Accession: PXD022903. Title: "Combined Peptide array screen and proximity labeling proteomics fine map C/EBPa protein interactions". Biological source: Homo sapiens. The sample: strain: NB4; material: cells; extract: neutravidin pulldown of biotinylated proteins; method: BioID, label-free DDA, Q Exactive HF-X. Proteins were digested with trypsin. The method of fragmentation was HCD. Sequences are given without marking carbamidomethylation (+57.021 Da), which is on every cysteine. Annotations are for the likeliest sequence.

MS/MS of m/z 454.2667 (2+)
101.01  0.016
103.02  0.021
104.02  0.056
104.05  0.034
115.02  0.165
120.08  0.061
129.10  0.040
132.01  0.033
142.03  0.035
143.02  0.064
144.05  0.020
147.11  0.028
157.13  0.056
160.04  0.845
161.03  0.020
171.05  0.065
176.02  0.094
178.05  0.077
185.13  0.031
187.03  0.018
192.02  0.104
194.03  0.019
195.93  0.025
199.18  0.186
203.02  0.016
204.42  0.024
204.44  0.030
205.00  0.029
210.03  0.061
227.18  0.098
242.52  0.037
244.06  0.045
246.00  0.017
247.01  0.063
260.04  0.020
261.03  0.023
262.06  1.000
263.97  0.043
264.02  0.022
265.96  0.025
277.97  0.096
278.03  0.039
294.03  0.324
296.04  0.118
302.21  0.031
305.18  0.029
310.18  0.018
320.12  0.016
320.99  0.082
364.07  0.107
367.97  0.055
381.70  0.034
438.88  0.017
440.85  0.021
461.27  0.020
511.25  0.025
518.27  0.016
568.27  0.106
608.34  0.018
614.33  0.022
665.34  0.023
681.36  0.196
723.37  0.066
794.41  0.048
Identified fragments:
- 147.11: y(1)
- 310.18: y(2)
- 511.25: y(5)
- 568.27: y(6)
- 681.36: y(7)
- 227.18: b(2)
- 129.10: y(1)-H2O
- 199.18: a(2)
Best hit: LLLGGGSYK (good, 90%)
Chemical formula: C42H70N10O12; Calculated monoisotopic mass: 906.5175 Da; Error: +1.5 ppm; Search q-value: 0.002; Protein: Zinc finger protein Gfi-1 (GFI1, Q99684); Organism: Homo sapiens; Observed mass: 906.519 Da; Residues whose order the peaks leave open: G5-S7
Probably mixed in: LADFGVSAK [z=2] - b(2) 185.13, y(3) 305.18, y(5) 461.27, y(6) 608.34, y(7) 723.37, y(8) 794.41